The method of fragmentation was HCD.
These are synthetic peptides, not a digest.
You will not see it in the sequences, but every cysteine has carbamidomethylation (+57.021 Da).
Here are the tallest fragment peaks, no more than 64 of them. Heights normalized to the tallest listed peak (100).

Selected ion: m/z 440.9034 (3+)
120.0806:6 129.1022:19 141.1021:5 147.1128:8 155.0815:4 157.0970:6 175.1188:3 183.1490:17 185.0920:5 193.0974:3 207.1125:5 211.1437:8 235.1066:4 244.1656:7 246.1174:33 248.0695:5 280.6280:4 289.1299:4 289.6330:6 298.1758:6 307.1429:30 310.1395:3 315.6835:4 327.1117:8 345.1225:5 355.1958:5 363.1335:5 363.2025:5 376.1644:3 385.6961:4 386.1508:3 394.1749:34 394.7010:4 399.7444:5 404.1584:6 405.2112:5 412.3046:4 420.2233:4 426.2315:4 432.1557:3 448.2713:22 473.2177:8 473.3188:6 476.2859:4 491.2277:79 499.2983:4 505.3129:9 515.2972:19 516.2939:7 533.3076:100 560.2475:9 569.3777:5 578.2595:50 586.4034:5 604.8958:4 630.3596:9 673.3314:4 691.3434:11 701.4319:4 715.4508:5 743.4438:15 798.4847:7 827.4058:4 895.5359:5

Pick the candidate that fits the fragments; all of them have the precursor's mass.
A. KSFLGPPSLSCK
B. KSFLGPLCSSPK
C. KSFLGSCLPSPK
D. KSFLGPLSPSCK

Candidate D, KSFLGPLSPSCK. For the b and y ions, the match counts are 10 for A, 12 for B, 6 for C and 15 for D.

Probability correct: 0.99
Ions assigned: 533.31 [b5], 491.23 [y4], 578.26 [y5], 394.17 [y3], 246.12 [y4++], 307.14 [y2], 515.30 [b5-H2O], 129.10 [y1-H2O], 183.15 [PL-CO internal], 743.44 [b7], 691.34 [y6], 560.25 [y5-H2O], 505.31 [a5], 630.36 [b6], 327.11 [PSC-H2O internal], 473.22 [y4-H2O], 147.11 [y1], 211.14 [PL internal], 298.18 [PLS internal], 289.63 [y5++], 120.08 [Imm-F], 157.10 [SP-CO internal], 363.20 [b3], 345.12 [PSC internal], 405.21 [SFLG internal], 248.07 [SC internal], 185.09 [SP internal], 207.11 [SF-CO internal], 715.45 [a7], 355.20 [GPLS internal], 476.29 [b4], 673.33 [y6-H2O], 289.13 [y2-H2O], 155.08 [GP internal], 385.70 [y7-H2O++], 235.11 [SF internal], 315.68 [b6++], 827.41 [y8-H2O], 394.70 [y7++], 280.63 [y5-H2O++], 432.16 [SPSC internal], 376.16 [y3-H2O]